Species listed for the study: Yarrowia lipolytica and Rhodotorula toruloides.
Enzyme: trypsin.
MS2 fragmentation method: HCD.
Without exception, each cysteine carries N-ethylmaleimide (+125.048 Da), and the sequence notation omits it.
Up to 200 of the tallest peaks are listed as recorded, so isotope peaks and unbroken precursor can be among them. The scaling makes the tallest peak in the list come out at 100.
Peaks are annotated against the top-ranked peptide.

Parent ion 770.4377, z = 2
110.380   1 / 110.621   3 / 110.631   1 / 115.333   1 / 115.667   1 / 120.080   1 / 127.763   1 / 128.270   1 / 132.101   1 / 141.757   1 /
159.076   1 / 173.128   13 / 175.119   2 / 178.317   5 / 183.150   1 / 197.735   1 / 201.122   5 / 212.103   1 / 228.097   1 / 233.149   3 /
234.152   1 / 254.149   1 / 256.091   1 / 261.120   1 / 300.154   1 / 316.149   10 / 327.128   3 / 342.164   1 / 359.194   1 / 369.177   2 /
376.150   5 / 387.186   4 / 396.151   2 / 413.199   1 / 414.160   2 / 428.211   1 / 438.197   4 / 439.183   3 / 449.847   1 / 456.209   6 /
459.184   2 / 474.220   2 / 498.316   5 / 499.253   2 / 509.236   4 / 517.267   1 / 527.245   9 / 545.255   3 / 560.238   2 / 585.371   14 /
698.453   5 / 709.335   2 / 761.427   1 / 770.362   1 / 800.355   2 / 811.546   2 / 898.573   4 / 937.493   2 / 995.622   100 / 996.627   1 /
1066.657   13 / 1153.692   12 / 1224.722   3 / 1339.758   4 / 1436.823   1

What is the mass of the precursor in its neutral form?
Applying (m/z − 1.00728) × 2 yields 1538.861 Da.

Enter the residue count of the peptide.
15 amino acid residues.

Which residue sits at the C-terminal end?
Arginine, written R.

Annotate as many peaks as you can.
175.119 -> y1 +R; 585.371 -> y5; 698.453 -> y6 +L; 811.546 -> y7 +L; 898.573 -> y8 +S; 995.622 -> y9 +P; 498.316 -> y9++; 1066.657 -> y10 +A; 1153.692 -> y11 +S; 1224.722 -> y12 +A; 1339.758 -> y13 +D; 201.122 -> b2 +SL; 316.149 -> b3 +D; 387.186 -> b4 +A; 474.220 -> b5 +S; 545.255 -> b6 +A; 369.177 -> b4-H2O; 456.209 -> b5-H2O; 527.245 -> b6-H2O; 937.493 -> b10-H2O; 173.128 -> a2; 359.194 -> a4; 761.427 -> parent-H2O++; 159.076 -> int(AS); 300.154 -> int(LDA); 996.627 -> y9 13C

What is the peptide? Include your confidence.
SLDASAPSLLPTLVR
Certainty: 99%

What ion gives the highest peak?
m/z 995.622 is y9: the last 9 residues (PSLLPTLVR), charge 1+.

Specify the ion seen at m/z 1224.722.
mz=1224.722; ion=y12; description=the last 12 residues (ASAPSLLPTLVR), charge 1+